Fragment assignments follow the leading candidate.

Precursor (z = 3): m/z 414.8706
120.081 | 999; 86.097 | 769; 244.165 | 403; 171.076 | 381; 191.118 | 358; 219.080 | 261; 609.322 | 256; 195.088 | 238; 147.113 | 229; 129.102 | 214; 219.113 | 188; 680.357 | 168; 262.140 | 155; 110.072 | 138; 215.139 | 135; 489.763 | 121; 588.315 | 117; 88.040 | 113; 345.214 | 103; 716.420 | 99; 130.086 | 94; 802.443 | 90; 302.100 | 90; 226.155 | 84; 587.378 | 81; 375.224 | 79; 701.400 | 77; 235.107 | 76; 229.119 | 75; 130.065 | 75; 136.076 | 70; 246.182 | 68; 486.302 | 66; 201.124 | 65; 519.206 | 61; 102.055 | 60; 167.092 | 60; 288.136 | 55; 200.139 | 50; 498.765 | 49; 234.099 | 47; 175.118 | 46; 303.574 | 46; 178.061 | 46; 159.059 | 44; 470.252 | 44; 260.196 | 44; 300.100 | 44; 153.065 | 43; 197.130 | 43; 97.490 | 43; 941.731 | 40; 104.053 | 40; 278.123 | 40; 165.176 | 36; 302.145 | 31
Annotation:
86.097,L/I immonium
88.040,a1
104.053,M immonium
110.072,H immonium
129.102,y1-H2O
130.086,y1-NH3
147.113,y1
219.080,a2
226.155,y2-H2O
244.165,y2
345.214,y3
470.252,y8²⁺
489.763,y9-H2O²⁺
498.765,y9²⁺
588.315,y5
701.400,y6
802.443,y7
Potential peptides:
1) DMGHTLGWTPK [confident, 99%]
Molecular formula: C55H83N15O16S | Theoretical neutral mass: 1241.5863 Da | Error: +3.0 ppm | Explained intensity: 39% | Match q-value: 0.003 | Precursor neutral mass: 1241.590 Da | Order taken from the database: D1-M2, G7-W8

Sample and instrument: Sample: Bos taurus. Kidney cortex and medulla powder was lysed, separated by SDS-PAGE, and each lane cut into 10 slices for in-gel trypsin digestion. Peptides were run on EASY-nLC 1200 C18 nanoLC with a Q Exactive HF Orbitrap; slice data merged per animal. Conditions of this sample: strain: German Holstein; material: kidney cortex and medulla; medium: total mixed ration, 15% crude protein. Peptides were generated by digestion with trypsin. The instrument in this experiment was Q Exactive HF.